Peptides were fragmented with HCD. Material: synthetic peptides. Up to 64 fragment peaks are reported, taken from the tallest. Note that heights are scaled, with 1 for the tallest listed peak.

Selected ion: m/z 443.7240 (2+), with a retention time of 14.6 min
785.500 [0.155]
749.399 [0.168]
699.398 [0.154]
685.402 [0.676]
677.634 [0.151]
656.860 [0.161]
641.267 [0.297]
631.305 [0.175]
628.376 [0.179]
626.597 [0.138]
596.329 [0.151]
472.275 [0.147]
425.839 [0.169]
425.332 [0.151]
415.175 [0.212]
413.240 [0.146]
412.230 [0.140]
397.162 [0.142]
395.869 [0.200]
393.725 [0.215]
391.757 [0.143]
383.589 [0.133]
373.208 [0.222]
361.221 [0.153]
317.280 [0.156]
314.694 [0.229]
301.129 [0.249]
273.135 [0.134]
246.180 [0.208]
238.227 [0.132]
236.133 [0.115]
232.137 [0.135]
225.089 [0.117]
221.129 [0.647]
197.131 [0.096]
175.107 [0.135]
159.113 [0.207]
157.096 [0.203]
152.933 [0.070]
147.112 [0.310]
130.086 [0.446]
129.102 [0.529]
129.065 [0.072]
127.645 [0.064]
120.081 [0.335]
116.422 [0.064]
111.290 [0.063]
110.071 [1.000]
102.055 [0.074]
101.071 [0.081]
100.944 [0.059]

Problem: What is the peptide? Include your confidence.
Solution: HYNPEVK (0.85)

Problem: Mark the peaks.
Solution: 102.055 = Imm-E, 110.071 = Imm-H, 129.102 = y1-H2O, 130.086 = y1-NH3, 147.112 = y1, 246.180 = y2, 273.135 = a2, 301.129 = b2, 397.162 = b3-H2O, 415.175 = b3, 472.275 = y4, 641.267 = b5